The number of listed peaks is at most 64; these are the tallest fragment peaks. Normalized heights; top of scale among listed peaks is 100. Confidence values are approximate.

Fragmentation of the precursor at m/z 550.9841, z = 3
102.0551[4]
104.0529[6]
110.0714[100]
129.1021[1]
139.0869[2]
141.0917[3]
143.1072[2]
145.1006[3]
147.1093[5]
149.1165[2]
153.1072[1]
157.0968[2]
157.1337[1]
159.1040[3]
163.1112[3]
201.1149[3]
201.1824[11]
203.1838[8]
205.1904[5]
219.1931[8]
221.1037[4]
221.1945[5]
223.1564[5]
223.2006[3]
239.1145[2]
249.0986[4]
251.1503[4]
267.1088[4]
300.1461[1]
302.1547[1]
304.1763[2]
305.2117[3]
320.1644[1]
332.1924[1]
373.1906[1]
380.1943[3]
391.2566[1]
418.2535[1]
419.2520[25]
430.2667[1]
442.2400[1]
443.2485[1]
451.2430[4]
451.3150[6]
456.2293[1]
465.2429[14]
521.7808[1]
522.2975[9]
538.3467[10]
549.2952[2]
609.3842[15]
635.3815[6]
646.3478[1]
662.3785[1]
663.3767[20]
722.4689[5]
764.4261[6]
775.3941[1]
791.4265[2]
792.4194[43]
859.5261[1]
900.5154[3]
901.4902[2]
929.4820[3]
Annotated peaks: immonium H 110.0714, b4 792.4194, b1 419.2520, b3 663.3767, y3 609.3842, b5 2+ 465.2429, y2 538.3467, a2 522.2975, immonium M 104.0529, y1 451.3150, a4 764.4261, a3 635.3815, int(HL-CO) 223.1564, y4 722.4689, int(HL) 251.1503, int(EH) 267.1088, immonium E 102.0551, int(EH-H2O) 249.0986, intact tag 305.2117, b5 929.4820, int(EH-CO) 239.1145, b4-NH3 775.3941, y5 2+ 430.2667, y5 859.5261, b3-NH3 646.3478, a1 391.2566, b6 2+ 521.7808
Candidates: {"[+304.2054]-NMLEHLASK[+304.2054]": 0.99}
Modifications: an iTRAQ 8-plex tag on the N-terminus and an iTRAQ 8-plex tag on K9
Monoisotopic mass: 1649.9384 Da
Mass error: -4.8 ppm
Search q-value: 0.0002
Precursor neutral mass: 1649.930 Da
Residues the ladder does not order: M2-L3

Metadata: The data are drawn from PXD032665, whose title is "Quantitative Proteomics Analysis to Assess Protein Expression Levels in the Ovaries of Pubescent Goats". The biological material was derived from Capra hircus. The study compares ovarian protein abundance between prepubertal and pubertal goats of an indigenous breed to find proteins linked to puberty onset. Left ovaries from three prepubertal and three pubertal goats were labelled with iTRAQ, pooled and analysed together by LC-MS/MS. Conditions of this sample: strain: Anhui white goat; material: ovary; itraq mix: prepubertal and pubertal ovaries. Protease for the digest: trypsin. Source instrument: Q Exactive HF.